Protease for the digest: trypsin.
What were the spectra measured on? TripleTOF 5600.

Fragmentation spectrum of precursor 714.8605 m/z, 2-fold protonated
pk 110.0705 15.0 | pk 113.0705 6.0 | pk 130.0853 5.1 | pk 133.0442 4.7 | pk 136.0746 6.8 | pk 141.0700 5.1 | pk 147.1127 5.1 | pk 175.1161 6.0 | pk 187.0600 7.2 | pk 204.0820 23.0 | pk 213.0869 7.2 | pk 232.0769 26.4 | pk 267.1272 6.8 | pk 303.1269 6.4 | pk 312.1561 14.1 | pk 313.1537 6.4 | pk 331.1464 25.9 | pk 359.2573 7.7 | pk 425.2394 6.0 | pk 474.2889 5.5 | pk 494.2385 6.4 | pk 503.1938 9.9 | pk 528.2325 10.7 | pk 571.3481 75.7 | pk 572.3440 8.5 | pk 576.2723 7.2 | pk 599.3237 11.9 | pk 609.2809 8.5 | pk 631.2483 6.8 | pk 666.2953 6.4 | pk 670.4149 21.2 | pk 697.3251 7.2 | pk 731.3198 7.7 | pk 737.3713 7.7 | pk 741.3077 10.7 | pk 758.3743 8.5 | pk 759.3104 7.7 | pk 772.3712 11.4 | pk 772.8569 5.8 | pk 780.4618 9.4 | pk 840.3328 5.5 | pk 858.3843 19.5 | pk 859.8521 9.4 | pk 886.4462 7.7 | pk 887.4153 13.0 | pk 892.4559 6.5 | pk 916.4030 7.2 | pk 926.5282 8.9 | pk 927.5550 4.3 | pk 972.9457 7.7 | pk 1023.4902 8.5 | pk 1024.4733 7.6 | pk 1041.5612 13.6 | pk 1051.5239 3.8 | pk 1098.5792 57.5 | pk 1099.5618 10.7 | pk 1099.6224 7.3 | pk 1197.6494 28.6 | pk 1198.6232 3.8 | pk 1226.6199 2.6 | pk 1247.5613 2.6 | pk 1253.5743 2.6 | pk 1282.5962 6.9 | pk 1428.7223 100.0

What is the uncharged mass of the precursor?
M = (m/z − 1.00728) × 2 = 1427.706 Da.

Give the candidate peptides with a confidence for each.
C(cam)AVGDQQVPDVLK (near certain, 99%)

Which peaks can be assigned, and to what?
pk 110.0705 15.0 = unassigned | pk 113.0705 6.0 = unassigned | pk 130.0853 5.1 = y1-NH3 | pk 133.0442 4.7 = a1 | pk 136.0746 6.8 = unassigned | pk 141.0700 5.1 = unassigned | pk 147.1127 5.1 = y1 | pk 175.1161 6.0 = unassigned | pk 187.0600 7.2 = unassigned | pk 204.0820 23.0 = a2 | pk 213.0869 7.2 = int. PD | pk 232.0769 26.4 = b2 | pk 267.1272 6.8 = unassigned | pk 303.1269 6.4 = unassigned | pk 312.1561 14.1 = int. VPD | pk 313.1537 6.4 = unassigned | pk 331.1464 25.9 = b3 | pk 359.2573 7.7 = unassigned | pk 425.2394 6.0 = int. PDVL | pk 474.2889 5.5 = y4 | pk 494.2385 6.4 = unassigned | pk 503.1938 9.9 = b5 | pk 528.2325 10.7 = unassigned | pk 571.3481 75.7 = y5 | pk 572.3440 8.5 = unassigned | pk 576.2723 7.2 = unassigned | pk 599.3237 11.9 = y11^2 | pk 609.2809 8.5 = unassigned | pk 631.2483 6.8 = b6 | pk 666.2953 6.4 = unassigned | pk 670.4149 21.2 = y6 | pk 697.3251 7.2 = unassigned | pk 731.3198 7.7 = a7 | pk 737.3713 7.7 = unassigned | pk 741.3077 10.7 = b7-H2O | pk 758.3743 8.5 = unassigned | pk 759.3104 7.7 = b7 | pk 772.3712 11.4 = unassigned | pk 772.8569 5.8 = unassigned | pk 780.4618 9.4 = y7-H2O | pk 840.3328 5.5 = unassigned | pk 858.3843 19.5 = b8 | pk 859.8521 9.4 = unassigned | pk 886.4462 7.7 = unassigned | pk 887.4153 13.0 = unassigned | pk 892.4559 6.5 = unassigned | pk 916.4030 7.2 = unassigned | pk 926.5282 8.9 = y8 | pk 927.5550 4.3 = unassigned | pk 972.9457 7.7 = unassigned | pk 1023.4902 8.5 = unassigned | pk 1024.4733 7.6 = unassigned | pk 1041.5612 13.6 = y9 | pk 1051.5239 3.8 = unassigned | pk 1098.5792 57.5 = y10 | pk 1099.5618 10.7 = unassigned | pk 1099.6224 7.3 = unassigned | pk 1197.6494 28.6 = y11 | pk 1198.6232 3.8 = unassigned | pk 1226.6199 2.6 = unassigned | pk 1247.5613 2.6 = unassigned | pk 1253.5743 2.6 = unassigned | pk 1282.5962 6.9 = b12 | pk 1428.7223 100.0 = p

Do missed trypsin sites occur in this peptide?
It has none.

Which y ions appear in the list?
y1, y4, y5, y6, y8, y9, y10 and y11.